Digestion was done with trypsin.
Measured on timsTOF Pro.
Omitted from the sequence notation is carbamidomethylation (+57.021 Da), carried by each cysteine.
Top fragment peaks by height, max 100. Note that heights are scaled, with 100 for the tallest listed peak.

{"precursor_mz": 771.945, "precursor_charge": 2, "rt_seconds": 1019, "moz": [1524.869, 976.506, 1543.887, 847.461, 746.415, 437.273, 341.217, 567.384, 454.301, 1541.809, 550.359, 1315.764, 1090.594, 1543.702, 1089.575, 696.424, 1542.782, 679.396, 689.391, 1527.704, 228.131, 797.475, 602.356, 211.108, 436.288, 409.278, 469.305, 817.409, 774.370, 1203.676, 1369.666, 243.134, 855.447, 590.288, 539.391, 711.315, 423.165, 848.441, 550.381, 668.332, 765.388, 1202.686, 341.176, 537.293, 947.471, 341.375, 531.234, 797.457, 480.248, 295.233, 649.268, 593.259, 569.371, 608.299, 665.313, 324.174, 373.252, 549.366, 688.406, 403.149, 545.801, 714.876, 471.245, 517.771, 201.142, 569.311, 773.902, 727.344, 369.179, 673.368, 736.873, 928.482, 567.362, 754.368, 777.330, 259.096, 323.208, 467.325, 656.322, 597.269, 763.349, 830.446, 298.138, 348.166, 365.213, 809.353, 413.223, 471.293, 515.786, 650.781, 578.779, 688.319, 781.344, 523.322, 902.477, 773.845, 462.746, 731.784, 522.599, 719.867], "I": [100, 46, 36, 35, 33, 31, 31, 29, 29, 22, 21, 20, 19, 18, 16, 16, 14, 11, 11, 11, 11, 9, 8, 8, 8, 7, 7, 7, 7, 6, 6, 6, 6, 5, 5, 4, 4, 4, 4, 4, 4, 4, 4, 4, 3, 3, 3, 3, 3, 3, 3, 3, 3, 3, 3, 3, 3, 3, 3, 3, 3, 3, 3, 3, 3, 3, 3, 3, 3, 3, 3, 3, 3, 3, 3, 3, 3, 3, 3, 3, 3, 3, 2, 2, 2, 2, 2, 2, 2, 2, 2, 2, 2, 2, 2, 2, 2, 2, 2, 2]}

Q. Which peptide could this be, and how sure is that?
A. QVILIETGSTQVVR
P(correct): 99%

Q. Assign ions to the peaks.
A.
y3	373.252
y5	602.356
y6	689.391
y7	746.415
y8	847.461
y9	976.506
y10	1089.575
y11	1202.686
y12	1315.764
b2	228.131
b3	341.217
b4	454.301
b5	567.384
b6	696.424
b7	797.475
y8-NH3	830.446
y9-NH3(2+)	480.248
b2-NH3	211.108
b3-H2O	323.208
b4-H2O	436.288
b4-NH3	437.273
b5-H2O	549.366
b5-NH3	550.359
b6-NH3	679.396
a5	539.391
int IE	243.134